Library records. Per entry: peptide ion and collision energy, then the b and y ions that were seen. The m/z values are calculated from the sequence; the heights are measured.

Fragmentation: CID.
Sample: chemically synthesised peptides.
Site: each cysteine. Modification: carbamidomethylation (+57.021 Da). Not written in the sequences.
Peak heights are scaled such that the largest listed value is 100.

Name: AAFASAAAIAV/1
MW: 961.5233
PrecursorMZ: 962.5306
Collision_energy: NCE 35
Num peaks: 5
519.256 2 b6
590.293 6 b7
661.330 28 b8
774.414 100 b9
845.452 93 b10

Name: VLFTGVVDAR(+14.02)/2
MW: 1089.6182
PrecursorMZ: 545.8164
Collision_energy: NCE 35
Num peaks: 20
189.135 2 y1
213.160 25 b2
260.172 18 y2
315.682 1 y6++
360.228 14 b3
375.199 20 y3
439.740 56 y8++
461.276 24 b4
474.267 44 y4
496.282 4 y9++
518.297 12 b5
573.336 20 y5
617.366 27 b6
630.357 53 y6
716.434 13 b7
731.405 46 y7
831.461 13 b8
878.473 100 y8
902.498 2 b9
991.557 2 y9

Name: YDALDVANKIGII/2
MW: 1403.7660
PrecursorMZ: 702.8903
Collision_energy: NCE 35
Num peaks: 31
245.186 11 y2
279.098 6 b2
302.207 13 y3
329.218 2 y6++
350.135 20 b3
414.271 1 y8++
415.292 13 y4
463.219 12 b4
471.785 1 y9++
528.327 12 y10++
543.386 21 y5
552.290 3 b10++
563.845 11 y11++
578.246 23 b5
580.801 58 b11++
621.359 4 y12++
637.343 100 b12++
657.429 46 y6
677.314 56 b6
728.466 72 y7
748.351 24 b7
827.535 27 y8
862.394 12 b8
942.562 44 y9
990.489 16 b9
1055.646 7 y10
1103.573 93 b10
1126.683 3 y11
1160.595 65 b11
1241.710 1 y12
1273.679 10 b12

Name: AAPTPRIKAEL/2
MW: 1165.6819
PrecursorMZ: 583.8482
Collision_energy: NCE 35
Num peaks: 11
413.761 3 y7++
438.235 3 b5
453.780 1 b9++
512.811 100 y9++
518.301 7 b10++
548.330 5 y10++
826.515 8 y7
835.515 4 b8
906.552 2 b9
927.562 2 y8
1024.615 5 y9

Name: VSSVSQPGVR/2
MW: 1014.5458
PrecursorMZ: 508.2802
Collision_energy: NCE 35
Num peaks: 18
175.119 6 y1
187.108 13 b2
274.140 4 b3
322.180 3 y6++
331.209 3 y3
373.208 10 b4
415.230 18 y8++
428.262 100 y4
458.746 12 y9++
460.240 6 b5
556.320 24 y5
588.299 29 b6
643.352 94 y6
685.352 1 b7
742.373 15 b8
829.453 46 y8
841.441 7 b9
916.485 7 y9

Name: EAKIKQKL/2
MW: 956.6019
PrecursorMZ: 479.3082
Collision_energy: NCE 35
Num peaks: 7
260.197 14 y2
379.268 36 y6++
388.255 14 y3
413.761 100 b7++
414.787 71 y7++
516.350 21 y4
629.434 21 y5

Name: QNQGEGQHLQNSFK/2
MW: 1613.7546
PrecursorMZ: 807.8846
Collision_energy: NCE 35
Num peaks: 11
495.256 40 y4
614.253 100 b6
623.315 80 y5
686.834 60 y12++
734.832 40 b13++
736.399 60 y6
742.311 40 b7
743.855 60 y13++
873.458 60 y7
1058.538 80 y9
1244.602 20 y11

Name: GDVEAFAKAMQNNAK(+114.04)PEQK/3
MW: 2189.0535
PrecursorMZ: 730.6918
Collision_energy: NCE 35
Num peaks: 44
272.124 6 b3
275.171 7 y2
372.206 5 y5++
401.167 9 b4
404.214 2 y3
407.725 6 y6++
409.706 1 b8++
445.224 2 b9++
464.746 5 y7++
472.204 14 b5
501.267 100 y4
510.745 1 b10++
521.767 8 y8++
574.774 6 b11++
585.797 5 y9++
619.272 14 b6
631.795 6 b12++
651.317 6 y10++
686.836 14 y11++
688.817 11 b13++
690.309 15 b7
724.335 3 b14++
743.405 33 y5
750.883 22 y12++
786.402 49 y13++
814.442 24 y6
818.404 6 b8
845.404 48 b15++
859.936 38 y14++
889.441 10 b9
893.931 2 b16++
895.454 83 y15++
928.485 10 y7
958.452 18 b17++
959.976 47 y16++
1009.510 6 y17++
1020.482 15 b10
1022.481 8 b18++
1042.528 8 y8
1148.541 9 b11
1170.586 1 y9
1262.583 3 b12
1376.626 2 b13
1447.663 3 b14

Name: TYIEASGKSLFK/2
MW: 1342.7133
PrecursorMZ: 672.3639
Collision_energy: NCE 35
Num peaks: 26
265.118 26 b2
294.181 7 y2
378.202 8 b3
383.727 7 y7++
407.265 5 y3
419.245 9 y8++
483.766 11 y9++
494.297 17 y4
507.245 8 b4
525.777 2 b10++
540.308 100 y10++
578.282 4 b5
599.311 4 b11++
621.840 14 y11++
622.392 12 y5
665.314 1 b6
679.414 17 y6
722.336 3 b7
766.446 57 y7
837.483 69 y8
850.430 3 b8
937.463 4 b9
966.525 80 y9
1050.547 10 b10
1079.609 48 y10
1197.615 13 b11

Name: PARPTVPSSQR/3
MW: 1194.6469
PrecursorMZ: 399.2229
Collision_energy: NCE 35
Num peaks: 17
169.097 2 b2
262.153 2 b5++
287.651 100 y5++
303.178 9 y2
311.687 31 b6++
325.198 1 b3
337.185 1 y6++
360.214 5 b7++
387.709 5 y7++
390.210 9 y3
422.251 2 b4
477.242 11 y4
514.286 13 y9++
523.299 8 b5
549.804 5 y10++
574.294 33 y5
622.367 45 b6

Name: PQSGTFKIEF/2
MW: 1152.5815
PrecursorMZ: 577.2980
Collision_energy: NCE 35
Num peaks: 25
166.086 7 y1
226.119 26 b2
295.129 7 y2
313.151 11 b3
342.192 2 y5++
370.172 7 b4
373.695 3 b7++
392.716 2 y6++
408.213 5 y3
421.226 11 y7++
430.237 11 b8++
464.742 3 y8++
471.220 5 b5
494.759 100 b9++
528.772 5 y9++
536.308 15 y4
618.288 11 b6
683.376 8 y5
746.383 18 b7
784.424 5 y6
841.445 28 y7
859.467 25 b8
928.477 59 y8
988.510 23 b9
1056.536 3 y9

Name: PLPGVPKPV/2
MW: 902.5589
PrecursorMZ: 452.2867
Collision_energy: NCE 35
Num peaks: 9
211.144 27 b2
215.139 3 y2
347.218 100 y7++
403.760 2 y8++
440.287 6 y4
464.287 4 b5
596.377 2 y6
689.434 2 b7
693.429 83 y7

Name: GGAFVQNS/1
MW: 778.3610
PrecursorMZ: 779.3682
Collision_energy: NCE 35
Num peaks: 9
333.156 16 b4
348.151 36 y3
432.224 49 b5
447.220 35 y4
560.283 100 b6
594.288 27 y5
665.325 16 y6
674.326 95 b7
722.347 9 y7